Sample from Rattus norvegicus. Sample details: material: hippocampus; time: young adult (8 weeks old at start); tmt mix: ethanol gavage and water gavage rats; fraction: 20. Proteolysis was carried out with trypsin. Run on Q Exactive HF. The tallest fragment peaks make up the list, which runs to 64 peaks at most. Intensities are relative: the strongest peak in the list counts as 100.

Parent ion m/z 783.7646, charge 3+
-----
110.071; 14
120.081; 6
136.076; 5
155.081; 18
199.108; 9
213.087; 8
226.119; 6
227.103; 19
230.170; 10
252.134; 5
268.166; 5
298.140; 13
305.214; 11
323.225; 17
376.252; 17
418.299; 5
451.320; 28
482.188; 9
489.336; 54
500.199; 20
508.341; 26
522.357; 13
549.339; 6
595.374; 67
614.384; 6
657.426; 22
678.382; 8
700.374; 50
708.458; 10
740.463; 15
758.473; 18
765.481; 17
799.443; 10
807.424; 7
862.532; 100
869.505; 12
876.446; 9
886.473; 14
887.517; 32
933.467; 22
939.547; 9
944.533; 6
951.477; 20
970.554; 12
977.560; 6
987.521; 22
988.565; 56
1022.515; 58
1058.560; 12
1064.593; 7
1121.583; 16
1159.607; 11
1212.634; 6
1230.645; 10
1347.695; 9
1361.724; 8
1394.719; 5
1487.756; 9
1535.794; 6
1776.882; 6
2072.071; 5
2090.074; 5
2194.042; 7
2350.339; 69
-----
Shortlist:
- [TMTpro]-ALPATETPEASDPGISGK[TMTpro], 99%
Mods: a TMTpro tag on the N-terminus and a TMTpro tag on K18
Precursor error: -0.0 ppm
Matched intensity: 57%
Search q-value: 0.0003
Neutral mass: 2348.272 Da
Peak identities:
- 451.320: y1
- 508.341: y2
- 595.374: y3
- 708.458: y4
- 765.481: y5
- 862.532: y6
- 977.560: y7
- 1064.593: y8
- 1361.724: y11
- 987.521: y17++
- 376.252: b1
- 489.336: b2
- 657.426: b4
- 758.473: b5
- 887.517: b6
- 988.565: b7
- 1487.756: b12
- 740.463: b5-H2O
- 869.505: b6-H2O
- 970.554: b7-H2O
- 155.081: int PG
- 199.108: int TP
- 213.087: int DP
- 227.103: int PE
- 268.166: int PGI
- 298.140: int PEA
- 500.199: int PEASD
- 305.214: cleaved tag